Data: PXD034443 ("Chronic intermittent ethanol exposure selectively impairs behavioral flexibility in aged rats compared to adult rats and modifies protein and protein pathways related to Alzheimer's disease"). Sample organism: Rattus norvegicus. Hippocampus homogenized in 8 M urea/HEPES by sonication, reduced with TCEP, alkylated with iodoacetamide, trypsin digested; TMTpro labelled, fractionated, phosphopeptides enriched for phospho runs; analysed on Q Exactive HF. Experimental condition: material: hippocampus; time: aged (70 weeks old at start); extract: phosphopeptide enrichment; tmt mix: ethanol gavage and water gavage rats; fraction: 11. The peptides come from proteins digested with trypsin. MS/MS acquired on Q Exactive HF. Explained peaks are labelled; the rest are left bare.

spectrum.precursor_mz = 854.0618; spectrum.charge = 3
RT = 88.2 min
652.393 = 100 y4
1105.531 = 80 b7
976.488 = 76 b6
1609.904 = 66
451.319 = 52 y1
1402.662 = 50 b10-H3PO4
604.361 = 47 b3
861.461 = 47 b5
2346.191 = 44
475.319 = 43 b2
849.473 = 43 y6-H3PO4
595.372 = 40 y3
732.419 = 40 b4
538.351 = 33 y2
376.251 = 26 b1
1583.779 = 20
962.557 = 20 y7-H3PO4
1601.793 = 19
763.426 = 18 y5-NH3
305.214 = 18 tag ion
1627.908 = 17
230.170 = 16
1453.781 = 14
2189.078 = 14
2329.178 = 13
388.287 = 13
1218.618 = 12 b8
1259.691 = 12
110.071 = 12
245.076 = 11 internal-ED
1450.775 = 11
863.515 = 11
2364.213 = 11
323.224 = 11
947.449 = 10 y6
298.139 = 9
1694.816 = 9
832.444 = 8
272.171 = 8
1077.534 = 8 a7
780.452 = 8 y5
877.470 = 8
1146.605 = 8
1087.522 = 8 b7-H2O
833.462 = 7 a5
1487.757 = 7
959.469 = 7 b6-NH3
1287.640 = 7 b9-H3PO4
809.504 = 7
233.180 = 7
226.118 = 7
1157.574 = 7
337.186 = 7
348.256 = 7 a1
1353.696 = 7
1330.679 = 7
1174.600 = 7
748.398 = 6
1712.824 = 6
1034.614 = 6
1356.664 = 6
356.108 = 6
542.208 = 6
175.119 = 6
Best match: (tmtpro)-AVEQEDELS(ph)DIS(ph)QGGSK(tmtpro) - 0.99
Modified residues: a TMTpro tag on the N-terminus, phosphorylation on S9, phosphorylation on S12 and a TMTpro tag on K17 | Chemical formula: C88[13C]14H170N22[15N]4O45P2 | Monoisotopic mass: 2559.1640 Da | Precursor mass error: -0.2 ppm | Protein's organism: Rattus norvegicus | Residues whose order the peaks leave open: S9-I11